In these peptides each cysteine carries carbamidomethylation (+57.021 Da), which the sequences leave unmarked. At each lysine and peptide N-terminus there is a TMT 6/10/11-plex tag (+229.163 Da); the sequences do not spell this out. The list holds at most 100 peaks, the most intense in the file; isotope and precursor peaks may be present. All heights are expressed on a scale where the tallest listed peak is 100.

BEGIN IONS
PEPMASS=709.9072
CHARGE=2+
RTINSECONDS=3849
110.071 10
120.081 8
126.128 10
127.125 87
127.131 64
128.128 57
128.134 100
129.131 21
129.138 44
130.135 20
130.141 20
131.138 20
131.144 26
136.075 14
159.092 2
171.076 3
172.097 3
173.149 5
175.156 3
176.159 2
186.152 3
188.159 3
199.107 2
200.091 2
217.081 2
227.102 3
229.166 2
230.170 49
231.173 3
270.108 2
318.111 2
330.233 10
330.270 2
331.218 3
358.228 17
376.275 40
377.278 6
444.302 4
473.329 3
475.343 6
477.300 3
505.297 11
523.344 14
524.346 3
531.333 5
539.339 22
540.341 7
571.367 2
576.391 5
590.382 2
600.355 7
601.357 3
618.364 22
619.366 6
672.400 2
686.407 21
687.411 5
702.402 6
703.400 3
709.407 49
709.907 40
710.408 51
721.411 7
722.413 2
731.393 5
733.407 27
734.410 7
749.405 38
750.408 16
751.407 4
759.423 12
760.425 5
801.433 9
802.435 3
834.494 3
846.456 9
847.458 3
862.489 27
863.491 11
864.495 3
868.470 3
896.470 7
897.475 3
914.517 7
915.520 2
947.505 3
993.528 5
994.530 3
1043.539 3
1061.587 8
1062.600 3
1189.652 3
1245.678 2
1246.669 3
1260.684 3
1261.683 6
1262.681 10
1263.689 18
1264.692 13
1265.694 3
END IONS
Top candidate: QFLDYFK - almost certain
PTMs: only the fixed ones; Formula: C64[13C]8H105N11[15N]2O16; Bonds covered: 6 of 6; Stretches of unproven order: none
Interpreted peaks:
- imm. F, 120.081
- reporter, 126.128
- reporter, 127.125
- reporter, 127.131
- reporter, 128.128
- reporter, 128.134
- reporter, 129.131
- reporter, 129.138
- reporter, 130.135
- reporter, 130.141
- reporter, 131.138
- reporter, 131.144
- imm. Y, 136.075
- intact tag, 230.170
- intact tag isotope, 231.173
- a1, 330.233
- b1, 358.228
- y1, 376.275
- y1 isotope, 377.278
- a2, 477.300
- b2, 505.297
- y2, 523.344
- y2 isotope, 524.346
- a3, 590.382
- y3, 686.407
- y3 isotope, 687.411
- precursor++, 709.907
- precursor++ isotope, 710.408
- b4, 733.407
- b4 isotope, 734.410
- y4, 801.433
- y4 isotope, 802.435
- a5, 868.470
- b5, 896.470
- b5 isotope, 897.475
- y5, 914.517
- y5 isotope, 915.520
- b6, 1043.539
- y6, 1061.587
- y6 isotope, 1062.600
Further peaks fit a co-eluting peptide: TLSSMIMADTSGYYK/3 at m/z 709.37, with b2 444.302, b3 531.333, y2 539.339, b4 618.364, y3 702.402, b5 749.405, y4 759.423, y5 846.456, b6 862.489, y6 947.505, b7 993.528

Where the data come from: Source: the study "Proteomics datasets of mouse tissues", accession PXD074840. Biological source: Mus musculus. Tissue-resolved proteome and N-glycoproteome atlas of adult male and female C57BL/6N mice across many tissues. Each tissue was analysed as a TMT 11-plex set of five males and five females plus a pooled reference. Recorded for this sample: strain: C57BL/6N; sex: male and female mixed in TMT set. Proteolytic enzyme: trypsin. Mass spectrometer: Orbitrap Exploris 240. Fragmentation method: HCD.